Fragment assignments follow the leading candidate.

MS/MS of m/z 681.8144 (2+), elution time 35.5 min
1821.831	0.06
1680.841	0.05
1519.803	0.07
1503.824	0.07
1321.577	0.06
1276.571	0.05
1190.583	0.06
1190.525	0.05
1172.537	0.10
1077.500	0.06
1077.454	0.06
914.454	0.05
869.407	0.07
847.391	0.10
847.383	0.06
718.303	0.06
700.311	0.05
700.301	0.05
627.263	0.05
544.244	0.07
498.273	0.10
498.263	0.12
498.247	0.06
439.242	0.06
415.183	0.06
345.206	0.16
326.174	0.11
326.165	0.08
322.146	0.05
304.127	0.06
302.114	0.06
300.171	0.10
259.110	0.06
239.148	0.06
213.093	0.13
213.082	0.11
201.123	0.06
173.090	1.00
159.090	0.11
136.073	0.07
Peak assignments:
- 173.090: y2
- 498.263: y5
- 326.174: internal-PDI
- 159.090: imm(W)
- 300.171: b2
- 1172.537: b10-H2O
- 544.244: b4
- 1077.454: b9
- 415.183: b3
- 718.303: b6
- 847.383: b7-H2O
- 302.114: internal-WD
- 700.301: b6-H2O
- 1190.525: b10
Hits:
- LWDESSFPDIPG, 0.99
Modified residues: none
Matched intensity: 52%
Bond coverage: 7 of 11
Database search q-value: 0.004
Taxon: Homo sapiens
Neutral mass: 1361.614 Da
Order taken from the database: L1-W2, P8-D9, P11-G12

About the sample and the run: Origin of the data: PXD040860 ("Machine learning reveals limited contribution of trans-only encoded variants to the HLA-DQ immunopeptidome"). The sample is from Homo sapiens. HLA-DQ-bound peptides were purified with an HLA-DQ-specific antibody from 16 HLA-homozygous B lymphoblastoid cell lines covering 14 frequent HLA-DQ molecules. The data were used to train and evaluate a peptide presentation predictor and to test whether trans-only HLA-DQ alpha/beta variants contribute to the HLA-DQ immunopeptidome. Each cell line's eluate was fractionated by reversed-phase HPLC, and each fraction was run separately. Sample details: run type: fraction series; strain: IHW09004; material: HLA-homozygous B lymphoblastoid cells; medium: RPMI with 15% fetal bovine serum and sodium pyruvate; extract: HLA-DQ-bound peptides (SPVL3 antibody affinity eluate); fraction: RP-HPLC fraction 24. Protease treatment was omitted before the peptides were measured. Measured on TripleTOF 5600.